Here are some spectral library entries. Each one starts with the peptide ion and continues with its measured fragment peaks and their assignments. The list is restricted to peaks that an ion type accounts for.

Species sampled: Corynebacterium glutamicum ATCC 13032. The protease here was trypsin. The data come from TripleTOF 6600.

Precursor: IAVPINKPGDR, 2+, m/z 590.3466
157.134 (32.47%) a2
175.121 (29.92%) y1
183.150 (61.89%) internal PI-CO
185.128 (71.46%) b2
197.128 (5.98%) internal VP
211.145 (22.27%) internal PI
228.136 (8.83%) internal IN
243.143 (31.42%) internal NK
325.186 (12.25%) internal PIN
427.200 (34.75%) y4-NH3
444.217 (68.35%) y4
453.285 (16.57%) internal PINK
572.313 (18.19%) y5
669.333 (21.37%) y6-NH3
686.358 (85.73%) y6
799.445 (36.28%) y7
878.496 (5.98%) y8-H2O
896.495 (100.00%) y8
995.566 (2.85%) y9
Confidence: secure